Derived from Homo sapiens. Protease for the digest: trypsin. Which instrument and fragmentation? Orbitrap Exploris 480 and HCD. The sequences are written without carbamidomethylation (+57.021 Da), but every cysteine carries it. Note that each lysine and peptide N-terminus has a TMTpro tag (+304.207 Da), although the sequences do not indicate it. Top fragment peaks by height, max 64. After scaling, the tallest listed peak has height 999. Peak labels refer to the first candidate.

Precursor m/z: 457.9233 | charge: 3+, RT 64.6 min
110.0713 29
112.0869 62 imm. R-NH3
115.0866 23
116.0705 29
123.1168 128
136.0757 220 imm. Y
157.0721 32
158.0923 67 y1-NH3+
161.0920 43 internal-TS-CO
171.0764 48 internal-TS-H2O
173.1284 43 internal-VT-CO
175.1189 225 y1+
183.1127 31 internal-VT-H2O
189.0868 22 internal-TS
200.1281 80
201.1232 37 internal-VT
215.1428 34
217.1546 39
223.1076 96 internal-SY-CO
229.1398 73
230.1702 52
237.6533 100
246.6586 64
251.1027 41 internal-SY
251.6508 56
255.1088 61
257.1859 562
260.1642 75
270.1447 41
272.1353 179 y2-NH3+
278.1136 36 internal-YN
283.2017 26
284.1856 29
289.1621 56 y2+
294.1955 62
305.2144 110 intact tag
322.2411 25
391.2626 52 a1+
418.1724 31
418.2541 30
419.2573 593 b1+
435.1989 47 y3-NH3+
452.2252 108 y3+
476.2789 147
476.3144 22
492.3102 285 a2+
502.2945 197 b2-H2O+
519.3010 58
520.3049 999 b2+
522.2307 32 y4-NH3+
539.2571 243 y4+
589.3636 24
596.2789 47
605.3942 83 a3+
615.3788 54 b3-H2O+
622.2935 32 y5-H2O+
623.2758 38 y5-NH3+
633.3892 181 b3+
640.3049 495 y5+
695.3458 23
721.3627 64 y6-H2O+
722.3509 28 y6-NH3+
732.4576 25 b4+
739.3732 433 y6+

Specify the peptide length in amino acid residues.
Peptide length = 9 residues.

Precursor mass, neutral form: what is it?
From (m/z − 1.00728) × 3 we get 1370.748 Da.

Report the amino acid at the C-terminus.
It is arginine (R).

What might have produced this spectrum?
1. NTIVTSYNR 99%

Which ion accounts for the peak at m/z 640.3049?
It is y5+ at m/z 640.3049: the last 5 residues (TSYNR), charge 1+.